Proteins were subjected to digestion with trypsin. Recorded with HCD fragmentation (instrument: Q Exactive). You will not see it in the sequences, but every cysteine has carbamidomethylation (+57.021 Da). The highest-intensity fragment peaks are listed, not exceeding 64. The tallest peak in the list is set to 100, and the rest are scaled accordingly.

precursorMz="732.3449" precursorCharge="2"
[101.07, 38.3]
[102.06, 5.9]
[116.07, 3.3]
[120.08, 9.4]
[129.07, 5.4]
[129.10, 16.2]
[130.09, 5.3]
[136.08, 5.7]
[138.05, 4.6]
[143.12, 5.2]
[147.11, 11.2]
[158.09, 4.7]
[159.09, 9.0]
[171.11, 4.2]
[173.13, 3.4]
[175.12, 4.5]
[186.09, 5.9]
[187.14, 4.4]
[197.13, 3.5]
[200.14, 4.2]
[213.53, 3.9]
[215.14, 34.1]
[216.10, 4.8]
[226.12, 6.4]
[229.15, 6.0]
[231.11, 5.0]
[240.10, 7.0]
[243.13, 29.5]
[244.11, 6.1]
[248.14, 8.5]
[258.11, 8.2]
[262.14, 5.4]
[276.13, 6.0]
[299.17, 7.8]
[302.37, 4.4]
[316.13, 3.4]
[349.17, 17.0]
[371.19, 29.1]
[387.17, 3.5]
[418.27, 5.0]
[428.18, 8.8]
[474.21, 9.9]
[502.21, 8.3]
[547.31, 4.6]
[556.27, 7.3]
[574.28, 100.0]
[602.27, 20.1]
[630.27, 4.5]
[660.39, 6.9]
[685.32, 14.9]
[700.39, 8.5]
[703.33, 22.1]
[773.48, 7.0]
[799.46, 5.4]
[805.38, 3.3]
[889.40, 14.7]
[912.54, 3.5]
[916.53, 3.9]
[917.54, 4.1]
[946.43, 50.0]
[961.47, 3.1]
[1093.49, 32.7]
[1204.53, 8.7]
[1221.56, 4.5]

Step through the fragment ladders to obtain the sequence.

The precursor at m/z 732.3449 with charge 2+ has a neutral mass of 1462.675 Da.

y series, C-terminal end first, starting from the mass of water plus a proton (19.018):
y1 147.11: +128.09 = K
y2 262.14: +115.03 = D
y3 349.17: +87.03 = S
y5 574.28: +225.11 = a gap, perhaps P + Q
y6 703.33: +129.05 = E
y7 889.40: +186.07 = W
y8 946.43: +57.03 = G
y9 1093.49: +147.06 = F
y10 1221.56: +128.07 = Q
From: last y ion; to: whole peptide (MH+); difference: 242.12 = a gap, perhaps E + L/I, or K + N

Reading from the N-terminal end, the b series starts at a proton (1.007):
b2 243.13: +242.12 = a gap, perhaps E + L/I, or K + N
b3 371.19: +128.06 = Q

These singly charged ions give only part of the sequence: {242.12}QFGWE{225.11}SDK.

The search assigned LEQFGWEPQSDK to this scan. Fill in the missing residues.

LE weighs 242.127, for the gap of 242.12.
PQ weighs 225.111, for the gap of 225.11.
Peptide mass: 1462.673 Da (calculated).

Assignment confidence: 99%
Assignments: y1 = 147.11, y2 = 262.14, y3 = 349.17, y5 = 574.28, y6 = 703.33, y7 = 889.40, y8 = 946.43, y9 = 1093.49, y10 = 1221.56, b2 = 243.13, b3 = 371.19, y1-18 = 129.10, y1-17 = 130.09, y5-18 = 556.27, y6-18 = 685.32, y10-17 = 1204.53, y10-18^2+ = 602.27, a2 = 215.14, internal QS = 216.10, internal PQ = 226.12, internal EQ-18 = 240.10, internal GW = 244.11, internal QF-28 = 248.14, internal EQ = 258.11, internal QF = 276.13, internal WE = 316.13, internal PQSD = 428.18, imm(Q) = 101.07, imm(E) = 102.06, imm(F) = 120.08, imm(W) = 159.09